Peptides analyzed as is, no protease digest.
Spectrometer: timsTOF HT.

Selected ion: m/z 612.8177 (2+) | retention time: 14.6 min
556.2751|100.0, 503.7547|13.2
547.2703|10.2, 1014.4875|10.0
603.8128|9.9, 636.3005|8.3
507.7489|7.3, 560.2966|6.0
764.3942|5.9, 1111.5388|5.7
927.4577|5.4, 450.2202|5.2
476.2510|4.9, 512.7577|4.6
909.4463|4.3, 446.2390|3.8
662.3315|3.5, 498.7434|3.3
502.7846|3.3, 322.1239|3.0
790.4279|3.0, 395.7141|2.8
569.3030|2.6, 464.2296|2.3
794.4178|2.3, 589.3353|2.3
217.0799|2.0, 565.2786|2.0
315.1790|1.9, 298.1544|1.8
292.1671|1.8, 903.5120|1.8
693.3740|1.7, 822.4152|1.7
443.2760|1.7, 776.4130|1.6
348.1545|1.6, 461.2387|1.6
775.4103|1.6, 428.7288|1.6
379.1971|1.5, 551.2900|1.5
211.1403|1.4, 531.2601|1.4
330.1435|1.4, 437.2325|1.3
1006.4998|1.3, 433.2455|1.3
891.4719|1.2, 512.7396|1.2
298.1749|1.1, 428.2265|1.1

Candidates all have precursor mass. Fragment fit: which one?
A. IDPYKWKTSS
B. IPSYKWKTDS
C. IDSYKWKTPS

The answer is B.

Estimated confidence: 99%
Peaks accounted for:
211.1403  b_2
217.0799  int(TD)
292.1671  int(YK)
298.1749  b_3
315.1790  int(KW)
322.1239  y_3
330.1435  int(PSY-H2O)
348.1545  int(PSY)
379.1971  int(SYK)
433.2455  a_4
443.2760  int(KWK)
450.2202  y_4
461.2387  b_4
464.2296  y_7^2
476.2510  int(PSYK)
498.7434  y_8-H2O^2
502.7846  b_8^2
507.7489  y_8^2
531.2601  int(WKTD)
547.2703  y_9-H2O^2
551.2900  b_9-H2O^2
556.2751  y_9^2
560.2966  b_9^2
565.2786  int(SYKW)
589.3353  b_5
603.8128  precursor-H2O^2
636.3005  y_5
662.3315  int(PSYKW)
764.3942  y_6
775.4103  b_6
790.4279  int(PSYKWK)
903.5120  b_7
909.4463  y_7-H2O
927.4577  y_7
1014.4875  y_8
1111.5388  y_9